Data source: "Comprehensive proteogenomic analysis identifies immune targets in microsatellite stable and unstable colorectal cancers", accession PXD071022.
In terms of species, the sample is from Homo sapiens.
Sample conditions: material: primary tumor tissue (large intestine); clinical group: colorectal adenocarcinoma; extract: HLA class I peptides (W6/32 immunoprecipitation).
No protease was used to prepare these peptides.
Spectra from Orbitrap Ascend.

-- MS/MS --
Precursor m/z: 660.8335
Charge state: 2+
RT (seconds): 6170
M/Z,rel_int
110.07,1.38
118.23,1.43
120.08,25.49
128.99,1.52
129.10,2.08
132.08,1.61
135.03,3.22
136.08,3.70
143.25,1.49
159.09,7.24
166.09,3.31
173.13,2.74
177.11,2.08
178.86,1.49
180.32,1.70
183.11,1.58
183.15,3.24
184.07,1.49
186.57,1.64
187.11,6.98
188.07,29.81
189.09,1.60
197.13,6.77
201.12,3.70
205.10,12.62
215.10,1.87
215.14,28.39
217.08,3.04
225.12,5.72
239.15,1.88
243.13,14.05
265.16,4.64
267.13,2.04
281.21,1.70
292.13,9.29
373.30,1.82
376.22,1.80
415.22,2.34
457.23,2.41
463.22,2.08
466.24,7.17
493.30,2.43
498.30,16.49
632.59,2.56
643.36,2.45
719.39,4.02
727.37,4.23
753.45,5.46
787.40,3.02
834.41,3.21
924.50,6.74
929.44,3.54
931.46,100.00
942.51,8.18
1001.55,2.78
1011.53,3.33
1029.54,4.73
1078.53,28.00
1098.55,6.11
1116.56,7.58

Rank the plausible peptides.
ELFPDRALSSW (prob. 0.99)

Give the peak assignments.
{"y1": 205.10, "y2": 292.13, "y6": 719.39, "y7": 834.41, "y8": 931.46, "y8++": 466.24, "y9": 1078.53, "b2": 243.13, "b8": 942.51, "b9": 1029.54, "b10": 1116.56, "y8-H2O++": 457.23, "b2-H2O": 225.12, "b8-H2O": 924.50, "b9-H2O": 1011.53, "a2": 215.14, "a9": 1001.55, "internal LS-CO": 173.13, "internal LS-H2O": 183.11, "internal LS": 201.12, "imm. F": 120.08, "imm. W": 159.09}

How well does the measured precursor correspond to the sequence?
Computed m/z 660.8328, giving +1.1 ppm error.

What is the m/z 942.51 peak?
m/z 942.51 is due to b8, that is, the first 8 residues (ELFPDRAL), charge 1+.